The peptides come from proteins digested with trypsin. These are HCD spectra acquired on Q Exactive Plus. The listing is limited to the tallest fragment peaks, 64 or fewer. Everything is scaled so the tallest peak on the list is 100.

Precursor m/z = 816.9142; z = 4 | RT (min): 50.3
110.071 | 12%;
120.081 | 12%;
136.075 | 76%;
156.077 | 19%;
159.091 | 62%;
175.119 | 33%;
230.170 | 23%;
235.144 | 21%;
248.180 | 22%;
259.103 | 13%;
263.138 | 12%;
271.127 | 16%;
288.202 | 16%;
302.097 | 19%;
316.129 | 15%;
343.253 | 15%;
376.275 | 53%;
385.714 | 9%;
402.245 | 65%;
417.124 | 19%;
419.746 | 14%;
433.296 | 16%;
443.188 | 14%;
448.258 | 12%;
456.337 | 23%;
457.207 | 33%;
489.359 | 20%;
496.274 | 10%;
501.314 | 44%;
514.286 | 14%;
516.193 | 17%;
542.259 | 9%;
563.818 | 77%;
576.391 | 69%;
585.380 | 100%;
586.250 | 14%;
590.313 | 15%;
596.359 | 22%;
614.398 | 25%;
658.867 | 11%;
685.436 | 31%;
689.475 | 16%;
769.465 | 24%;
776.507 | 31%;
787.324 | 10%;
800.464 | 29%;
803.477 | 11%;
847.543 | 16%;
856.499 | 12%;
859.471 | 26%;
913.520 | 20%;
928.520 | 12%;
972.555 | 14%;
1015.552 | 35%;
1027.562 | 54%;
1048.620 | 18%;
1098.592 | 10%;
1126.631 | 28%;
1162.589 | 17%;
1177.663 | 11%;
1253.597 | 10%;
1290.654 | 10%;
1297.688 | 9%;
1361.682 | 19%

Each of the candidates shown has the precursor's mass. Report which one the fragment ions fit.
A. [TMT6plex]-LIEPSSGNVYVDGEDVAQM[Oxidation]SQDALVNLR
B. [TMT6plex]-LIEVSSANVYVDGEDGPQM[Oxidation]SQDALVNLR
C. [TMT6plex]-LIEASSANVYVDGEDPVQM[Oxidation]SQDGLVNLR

Choice A ([TMT6plex]-LIEPSSGNVYVDGEDVAQM[Oxidation]SQDALVNLR).

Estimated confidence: confident
Identified fragments:
| m/z | ion |
|---|---|
| 585.380 | b3 |
| 136.075 | imm Y |
| 402.245 | y3 |
| 1027.562 | b8 |
| 501.314 | y4 |
| 1015.552 | y9 |
| 175.119 | y1 |
| 685.436 | y6 |
| 800.464 | y7 |
| 1126.631 | b9 |
| 614.398 | y5 |
| 769.465 | b5 |
| 230.170 | cleaved tag |
| 456.337 | b2 |
| 235.144 | internal-VY-CO |
| 913.520 | b7 |
| 1361.682 | y12 |
| 417.124 | internal-DGED |
| 302.097 | internal-DGE |
| 1162.589 | y10 |
| 288.202 | y2 |
| 343.253 | b1 |
| 443.188 | internal-PSSGN |
| 259.103 | internal-SGN |
| 856.499 | b6 |
| 263.138 | internal-VY |
| 928.520 | y8 |
| 1098.592 | y10-CH4SO |
| 1290.654 | y11 |
| 542.259 | internal-PSSGNV |
| 1297.688 | y12-CH4SO |